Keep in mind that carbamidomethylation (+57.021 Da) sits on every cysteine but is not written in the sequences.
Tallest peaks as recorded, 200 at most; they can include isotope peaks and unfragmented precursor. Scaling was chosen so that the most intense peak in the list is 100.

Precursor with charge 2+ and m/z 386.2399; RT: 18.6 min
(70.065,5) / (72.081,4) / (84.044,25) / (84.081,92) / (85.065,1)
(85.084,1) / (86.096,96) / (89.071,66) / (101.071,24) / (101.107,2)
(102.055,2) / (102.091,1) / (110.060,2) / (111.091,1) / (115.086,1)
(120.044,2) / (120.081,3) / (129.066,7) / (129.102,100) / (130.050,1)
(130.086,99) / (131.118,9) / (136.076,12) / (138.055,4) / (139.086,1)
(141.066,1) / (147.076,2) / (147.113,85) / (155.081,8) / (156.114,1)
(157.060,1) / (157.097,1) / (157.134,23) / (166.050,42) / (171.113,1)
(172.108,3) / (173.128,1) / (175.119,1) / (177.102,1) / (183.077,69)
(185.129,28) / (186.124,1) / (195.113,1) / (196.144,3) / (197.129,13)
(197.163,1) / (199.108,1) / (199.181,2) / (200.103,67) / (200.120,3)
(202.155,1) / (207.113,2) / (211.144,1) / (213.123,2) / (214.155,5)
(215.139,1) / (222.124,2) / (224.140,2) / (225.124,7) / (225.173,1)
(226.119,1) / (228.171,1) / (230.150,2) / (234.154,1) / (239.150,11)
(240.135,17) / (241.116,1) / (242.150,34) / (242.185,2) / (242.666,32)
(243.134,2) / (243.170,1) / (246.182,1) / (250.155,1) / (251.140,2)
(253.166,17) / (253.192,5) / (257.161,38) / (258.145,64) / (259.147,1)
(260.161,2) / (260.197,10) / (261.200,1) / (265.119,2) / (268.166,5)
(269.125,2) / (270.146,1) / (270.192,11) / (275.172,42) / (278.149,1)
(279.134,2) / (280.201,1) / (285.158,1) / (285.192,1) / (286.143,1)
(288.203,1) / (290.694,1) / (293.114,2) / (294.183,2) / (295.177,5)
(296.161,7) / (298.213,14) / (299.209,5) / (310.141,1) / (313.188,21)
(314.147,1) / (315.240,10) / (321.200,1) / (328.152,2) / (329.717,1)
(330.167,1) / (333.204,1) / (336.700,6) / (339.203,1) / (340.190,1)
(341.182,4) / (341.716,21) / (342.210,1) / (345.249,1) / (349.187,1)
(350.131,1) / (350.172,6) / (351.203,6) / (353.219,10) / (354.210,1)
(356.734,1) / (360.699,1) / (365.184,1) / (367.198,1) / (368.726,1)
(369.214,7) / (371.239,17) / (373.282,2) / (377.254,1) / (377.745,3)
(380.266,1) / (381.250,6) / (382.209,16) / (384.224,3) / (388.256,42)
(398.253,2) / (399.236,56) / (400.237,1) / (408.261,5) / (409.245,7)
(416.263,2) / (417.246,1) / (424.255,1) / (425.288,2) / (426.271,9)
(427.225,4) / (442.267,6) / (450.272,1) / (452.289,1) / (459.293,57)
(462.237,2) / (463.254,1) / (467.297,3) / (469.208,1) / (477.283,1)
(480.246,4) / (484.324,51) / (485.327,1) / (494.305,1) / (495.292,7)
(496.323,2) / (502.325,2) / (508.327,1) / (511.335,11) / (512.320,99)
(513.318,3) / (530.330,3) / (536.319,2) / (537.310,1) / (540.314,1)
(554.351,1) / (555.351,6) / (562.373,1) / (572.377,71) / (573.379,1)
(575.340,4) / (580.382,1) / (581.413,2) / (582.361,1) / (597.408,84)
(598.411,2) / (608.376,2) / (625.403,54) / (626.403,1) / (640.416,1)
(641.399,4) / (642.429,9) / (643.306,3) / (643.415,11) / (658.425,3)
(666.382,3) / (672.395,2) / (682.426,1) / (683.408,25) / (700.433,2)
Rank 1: AQLALQK
How sure: very high
Modified residues: none
Elemental formula: C34H62N10O10
Share of listed intensity explained: 50%
Backbone bonds with an ion: 6 of 6
Residues whose order the peaks leave open: none
Annotated peaks: y(1)+ 147.113, y(2)+ 275.172, y(3)+ 388.256, y(4)+ 459.293, y(4)++ 230.150, y(5)+ 572.377, y(6)+ 700.433, b(2)+ 200.103, b(3)+ 313.188, b(4)+ 384.224, y(1)-H2O+ 129.102, y(1)-NH3+ 130.086, y(2)-H2O+ 257.161, y(2)-NH3+ 258.145, y(4)-NH3+ 442.267, y(5)-NH3+ 555.351, y(6)-NH3+ 683.408, y(6)-NH3++ 342.210, b(2)-NH3+ 183.077, b(3)-H2O+ 295.177, b(3)-NH3+ 296.161, b(4)-NH3+ 367.198, a(2)+ 172.108, a(3)+ 285.192, LAL internal 298.213, QLAL internal 426.271, immonium Q-NH3 84.044, immonium K-NH3 84.081, immonium L/I 86.096, immonium Q 101.071, immonium K 101.107, immonium K-NH3 13C 85.084, y(2)-NH3+ 13C 259.147, y(5)+ 13C 573.379

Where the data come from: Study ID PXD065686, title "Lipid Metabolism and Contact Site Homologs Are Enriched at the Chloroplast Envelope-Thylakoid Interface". Sample: Lathyrus oleraceus. Experimental condition: material: chloroplast membrane fraction; extract: sucrose gradient membrane fraction, in-gel tryptic digest. Protease: trypsin. The measurements were made on Orbitrap Eclipse.